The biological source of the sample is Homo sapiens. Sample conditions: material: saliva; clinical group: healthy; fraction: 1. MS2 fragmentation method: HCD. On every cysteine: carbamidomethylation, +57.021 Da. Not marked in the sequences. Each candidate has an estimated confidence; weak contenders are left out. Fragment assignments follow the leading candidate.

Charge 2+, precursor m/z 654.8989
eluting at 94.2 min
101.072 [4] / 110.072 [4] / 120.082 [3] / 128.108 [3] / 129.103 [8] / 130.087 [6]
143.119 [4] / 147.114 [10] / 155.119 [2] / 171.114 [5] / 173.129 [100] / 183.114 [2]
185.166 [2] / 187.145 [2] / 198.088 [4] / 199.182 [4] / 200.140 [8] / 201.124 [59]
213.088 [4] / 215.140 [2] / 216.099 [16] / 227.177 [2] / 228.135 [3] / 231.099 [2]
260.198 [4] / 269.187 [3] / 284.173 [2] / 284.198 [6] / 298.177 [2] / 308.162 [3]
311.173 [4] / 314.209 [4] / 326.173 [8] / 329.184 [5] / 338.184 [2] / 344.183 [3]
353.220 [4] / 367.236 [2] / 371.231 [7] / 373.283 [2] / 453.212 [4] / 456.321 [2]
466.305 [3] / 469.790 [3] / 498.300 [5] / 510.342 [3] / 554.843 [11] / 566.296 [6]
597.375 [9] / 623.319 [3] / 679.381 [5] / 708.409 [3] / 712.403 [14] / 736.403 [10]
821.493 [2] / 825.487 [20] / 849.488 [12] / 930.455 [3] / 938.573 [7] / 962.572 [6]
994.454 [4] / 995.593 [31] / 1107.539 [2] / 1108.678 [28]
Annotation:
147.11,y1
260.20,y2
373.28,y3
510.34,y4
597.38,y5
712.40,y6
825.49,y7
938.57,y8
469.79,y8++
995.59,y9
498.30,y9++
1108.68,y10
554.84,y10++
201.12,b2
314.21,b3
371.23,b4
129.10,y1-H2O
130.09,y1-NH3
183.11,b2-H2O
353.22,b4-H2O
466.31,b5-H2O
173.13,a2
143.12,int(LG-CO)
171.11,int(LG)
199.18,int(LL-CO)
227.18,int(LL)
284.20,int(LGL)
338.18,int(SHL)
453.21,int(LDSH)
110.07,imm H
Plausible peptides:
#1 TVLGLLDSHLIK (high)
Modified residues: none | Explained intensity: 72% | Bond coverage: 10 of 11 | Taxon: Homo sapiens | Observed mass: 1307.783 Da